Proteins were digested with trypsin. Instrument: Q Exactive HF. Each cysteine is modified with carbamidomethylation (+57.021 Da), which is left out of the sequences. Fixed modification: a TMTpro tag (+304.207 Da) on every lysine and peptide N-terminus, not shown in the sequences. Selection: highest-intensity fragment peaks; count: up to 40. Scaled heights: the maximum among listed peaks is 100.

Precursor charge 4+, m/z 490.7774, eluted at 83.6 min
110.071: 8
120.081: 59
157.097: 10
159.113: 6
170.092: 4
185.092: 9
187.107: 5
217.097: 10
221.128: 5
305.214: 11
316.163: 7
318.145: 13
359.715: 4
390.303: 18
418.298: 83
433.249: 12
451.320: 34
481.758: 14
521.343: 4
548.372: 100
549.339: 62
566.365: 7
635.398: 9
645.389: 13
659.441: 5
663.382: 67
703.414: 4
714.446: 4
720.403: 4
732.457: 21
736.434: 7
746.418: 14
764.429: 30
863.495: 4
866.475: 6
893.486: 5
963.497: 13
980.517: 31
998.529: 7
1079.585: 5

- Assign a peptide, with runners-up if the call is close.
    IMNTFSVMPSPK, very strong

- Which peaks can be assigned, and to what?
  120.081 (Imm-F), 157.097 (int PS-CO), 159.113 (int SV-CO), 185.092 (int PS), 187.107 (int SV), 305.214 (tag ion), 390.303 (a1), 418.298 (b1), 451.320 (y1), 521.343 (a2), 548.372 (y2), 549.339 (b2), 635.398 (y3), 663.382 (b3), 714.446 (y4-H2O), 732.457 (y4), 736.434 (a4), 746.418 (b4-H2O), 764.429 (b4), 863.495 (y5), 893.486 (b5-H2O), 980.517 (b6-H2O), 998.529 (b6), 1079.585 (b7-H2O)

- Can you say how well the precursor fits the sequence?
  Expected m/z 490.7777; deviation -0.7 ppm.